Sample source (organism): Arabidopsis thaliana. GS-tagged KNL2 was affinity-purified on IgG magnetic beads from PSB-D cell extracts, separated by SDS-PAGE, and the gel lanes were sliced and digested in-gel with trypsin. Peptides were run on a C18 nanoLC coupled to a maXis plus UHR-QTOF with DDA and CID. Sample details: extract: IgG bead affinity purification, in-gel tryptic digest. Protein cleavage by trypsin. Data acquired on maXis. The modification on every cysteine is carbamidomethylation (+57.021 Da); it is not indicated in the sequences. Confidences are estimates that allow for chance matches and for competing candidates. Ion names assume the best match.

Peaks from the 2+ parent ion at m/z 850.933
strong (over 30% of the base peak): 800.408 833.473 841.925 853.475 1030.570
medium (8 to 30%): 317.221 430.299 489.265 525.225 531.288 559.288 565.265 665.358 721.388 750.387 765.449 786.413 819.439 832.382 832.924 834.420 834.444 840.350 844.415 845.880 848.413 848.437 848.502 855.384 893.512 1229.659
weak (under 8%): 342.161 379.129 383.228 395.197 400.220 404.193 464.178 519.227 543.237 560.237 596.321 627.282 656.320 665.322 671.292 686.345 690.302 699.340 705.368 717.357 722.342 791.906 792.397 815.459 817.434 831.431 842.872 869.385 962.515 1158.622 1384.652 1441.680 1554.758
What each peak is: {"y3": 317.221, "y7^2": 383.228, "y4": 430.299, "b9^2": 519.227, "b5-18": 525.225, "b5": 543.237, "b11-18^2": 627.282, "b6": 671.292, "y7": 765.449, "y14^2": 786.413, "precursor-18^2": 841.925, "y8": 893.512, "y9": 1030.570, "y10": 1158.622, "y11": 1229.659, "b12": 1384.652, "b13": 1441.680, "b14": 1554.758}
Interpretation: EEVNAQHQTYALGIK
Posterior probability: 0.99
PTMs: none | Chemical formula: C74H117N21O25 | Calculated mass: 1699.8529 Da | Bond coverage: 11 of 14 | Neutral mass: 1699.851 Da | Order taken from the database: E2-N4, Y10-A11